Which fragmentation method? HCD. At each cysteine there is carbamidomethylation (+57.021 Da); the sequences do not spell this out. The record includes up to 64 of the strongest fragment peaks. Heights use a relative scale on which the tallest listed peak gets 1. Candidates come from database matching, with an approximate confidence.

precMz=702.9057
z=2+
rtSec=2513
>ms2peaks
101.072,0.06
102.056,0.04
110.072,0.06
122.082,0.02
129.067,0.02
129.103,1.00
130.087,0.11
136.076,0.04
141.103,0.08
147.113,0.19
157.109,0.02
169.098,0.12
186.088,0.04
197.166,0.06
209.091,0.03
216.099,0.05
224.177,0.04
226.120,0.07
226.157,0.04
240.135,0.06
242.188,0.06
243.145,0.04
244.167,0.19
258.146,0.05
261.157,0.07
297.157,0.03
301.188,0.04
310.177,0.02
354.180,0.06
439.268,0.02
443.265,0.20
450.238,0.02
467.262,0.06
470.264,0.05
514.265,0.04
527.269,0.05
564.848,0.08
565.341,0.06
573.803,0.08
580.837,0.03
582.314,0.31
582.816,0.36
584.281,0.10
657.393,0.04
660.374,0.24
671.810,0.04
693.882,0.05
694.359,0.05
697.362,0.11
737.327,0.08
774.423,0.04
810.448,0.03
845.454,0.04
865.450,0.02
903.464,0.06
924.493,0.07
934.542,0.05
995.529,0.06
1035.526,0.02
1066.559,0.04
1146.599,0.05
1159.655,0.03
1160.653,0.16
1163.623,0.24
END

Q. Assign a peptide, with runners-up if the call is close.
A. KIPAANILGHENK
Estimated confidence: 99%
Not ruled out: none found

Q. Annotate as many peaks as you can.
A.
129.103  y1-H2O
582.816  y11++ M+1
582.314  y11++
1163.623  y11
147.113  y1
697.362  y6
130.087  y1-NH3
584.281  y5
573.803  y11-NH3++
261.157  y2
924.493  y8
240.135  int PAA
995.529  y9
354.180  int PAAN
242.188  b2
467.262  int PAANI
110.072  Imm-H
1146.599  y11-NH3
224.177  b2-H2O
243.145  y2-H2O
1066.559  y10
102.056  Imm-E
810.448  y7

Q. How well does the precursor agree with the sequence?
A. Theoretical m/z = 702.9015, thus error = +5.9 ppm.

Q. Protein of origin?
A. Isovaleryl-CoA dehydrogenase, mitochondrial (IVD, P26440), residues 262 to 274.

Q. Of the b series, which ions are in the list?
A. b2.